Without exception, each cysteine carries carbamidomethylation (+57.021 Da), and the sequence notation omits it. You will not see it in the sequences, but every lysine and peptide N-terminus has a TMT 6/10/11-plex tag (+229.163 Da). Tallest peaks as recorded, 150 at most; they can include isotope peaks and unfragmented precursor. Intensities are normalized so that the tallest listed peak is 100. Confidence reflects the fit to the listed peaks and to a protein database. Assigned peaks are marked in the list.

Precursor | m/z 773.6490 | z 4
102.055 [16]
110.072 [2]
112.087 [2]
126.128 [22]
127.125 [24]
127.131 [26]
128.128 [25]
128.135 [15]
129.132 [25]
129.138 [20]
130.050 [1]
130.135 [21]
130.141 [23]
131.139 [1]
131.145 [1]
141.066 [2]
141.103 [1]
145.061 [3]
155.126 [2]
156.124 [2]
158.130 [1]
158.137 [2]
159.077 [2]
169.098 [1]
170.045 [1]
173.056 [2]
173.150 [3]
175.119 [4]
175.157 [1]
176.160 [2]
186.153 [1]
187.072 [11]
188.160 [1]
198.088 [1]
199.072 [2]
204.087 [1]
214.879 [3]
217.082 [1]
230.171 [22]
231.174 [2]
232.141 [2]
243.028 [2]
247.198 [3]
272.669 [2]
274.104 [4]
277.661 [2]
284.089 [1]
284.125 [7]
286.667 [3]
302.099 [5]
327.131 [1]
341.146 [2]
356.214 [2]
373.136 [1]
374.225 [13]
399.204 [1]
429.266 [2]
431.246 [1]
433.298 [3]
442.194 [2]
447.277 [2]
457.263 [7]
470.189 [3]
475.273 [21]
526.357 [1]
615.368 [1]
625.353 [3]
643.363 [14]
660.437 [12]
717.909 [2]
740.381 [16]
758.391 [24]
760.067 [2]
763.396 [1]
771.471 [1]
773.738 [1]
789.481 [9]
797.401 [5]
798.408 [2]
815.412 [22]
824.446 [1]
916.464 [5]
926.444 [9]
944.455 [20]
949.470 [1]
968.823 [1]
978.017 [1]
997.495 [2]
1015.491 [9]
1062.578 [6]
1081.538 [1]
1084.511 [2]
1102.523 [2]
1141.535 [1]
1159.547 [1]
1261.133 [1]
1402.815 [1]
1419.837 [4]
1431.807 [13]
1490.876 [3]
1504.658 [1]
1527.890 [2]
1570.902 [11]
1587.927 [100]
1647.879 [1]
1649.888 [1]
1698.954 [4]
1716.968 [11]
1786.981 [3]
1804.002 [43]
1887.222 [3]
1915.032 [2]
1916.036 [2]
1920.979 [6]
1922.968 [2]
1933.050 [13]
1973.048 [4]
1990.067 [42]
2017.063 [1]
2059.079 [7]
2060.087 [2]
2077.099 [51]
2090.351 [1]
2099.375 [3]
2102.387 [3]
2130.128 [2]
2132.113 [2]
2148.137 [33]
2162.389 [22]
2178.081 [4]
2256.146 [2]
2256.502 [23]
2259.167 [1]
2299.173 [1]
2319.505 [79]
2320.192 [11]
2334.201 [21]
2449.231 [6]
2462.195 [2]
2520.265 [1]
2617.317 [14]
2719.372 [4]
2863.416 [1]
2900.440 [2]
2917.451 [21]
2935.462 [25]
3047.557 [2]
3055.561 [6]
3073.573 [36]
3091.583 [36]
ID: not identified

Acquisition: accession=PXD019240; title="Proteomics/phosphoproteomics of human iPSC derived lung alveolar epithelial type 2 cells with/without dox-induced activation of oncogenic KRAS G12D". Taxonomy: Homo sapiens. Experimental condition: strain: iPSC line with NKX2-1 GFP and SFTPC tdTomato reporters; material: iPSC-derived alveolar epithelial type 2 cells; genotype: doxycycline-inducible KRAS G12D in AAVS1; extract: whole proteome; tmt mix: doxycycline vs vehicle. Digestion enzyme: trypsin. Measured on Q Exactive HF-X. Fragment peaks have been charge-reduced to 1+ wherever their charge could be determined.